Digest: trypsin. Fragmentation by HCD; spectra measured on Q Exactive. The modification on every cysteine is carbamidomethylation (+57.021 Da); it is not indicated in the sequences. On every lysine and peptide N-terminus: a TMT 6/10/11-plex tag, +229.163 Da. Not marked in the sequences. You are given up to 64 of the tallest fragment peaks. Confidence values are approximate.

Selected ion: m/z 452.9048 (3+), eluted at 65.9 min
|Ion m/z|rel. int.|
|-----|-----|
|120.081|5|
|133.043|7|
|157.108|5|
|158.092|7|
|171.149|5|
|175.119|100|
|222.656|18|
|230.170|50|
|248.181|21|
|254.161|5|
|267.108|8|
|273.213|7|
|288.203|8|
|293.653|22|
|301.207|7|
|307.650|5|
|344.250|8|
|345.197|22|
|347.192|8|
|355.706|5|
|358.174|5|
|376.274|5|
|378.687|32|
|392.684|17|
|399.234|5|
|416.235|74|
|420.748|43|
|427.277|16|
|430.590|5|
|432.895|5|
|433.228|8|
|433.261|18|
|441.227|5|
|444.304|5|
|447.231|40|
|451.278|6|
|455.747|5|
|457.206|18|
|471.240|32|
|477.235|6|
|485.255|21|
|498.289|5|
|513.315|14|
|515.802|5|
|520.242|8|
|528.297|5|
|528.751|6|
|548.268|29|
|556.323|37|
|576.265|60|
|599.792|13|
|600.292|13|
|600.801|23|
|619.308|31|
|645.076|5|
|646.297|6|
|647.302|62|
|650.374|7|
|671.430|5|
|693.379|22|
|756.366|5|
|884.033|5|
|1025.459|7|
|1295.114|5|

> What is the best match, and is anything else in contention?
* ADCAHELRR (99%)

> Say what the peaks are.
175.119: y1+ | 416.235: b2+ | 647.302: b4+ | 576.265: b3+ | 230.170: tag ion | 447.231: precursor-NH3+++ | 556.323: y4-NH3+ | 471.240: y7++ | 619.308: a4+ | 548.268: a3+ | 693.379: y5-NH3+ | 222.656: y3++ | 457.206: b6++ | 392.684: b5++ | 427.277: y3-NH3+ | 347.192: y5-NH3++ | 267.108: internal HE | 520.242: y8-NH3++ | 301.207: b1+ | 133.043: Imm-C(cam) | 273.213: a1+ | 158.092: y1-NH3+ | 528.751: y8++ | 157.108: y1-H2O+ | 444.304: y3+ | 399.234: internal ELR | 355.706: y5++

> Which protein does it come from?
Dehydrogenase/reductase SDR family member 1 (DHRS1, Q96LJ7), residues 175 to 183.

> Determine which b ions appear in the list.
b1, b2, b3, b4, b5 and b6.

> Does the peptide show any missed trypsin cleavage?
1 (after R8).

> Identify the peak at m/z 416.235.
The signal at m/z 416.235 is annotated b2+: the first 2 residues (AD), charge 1+.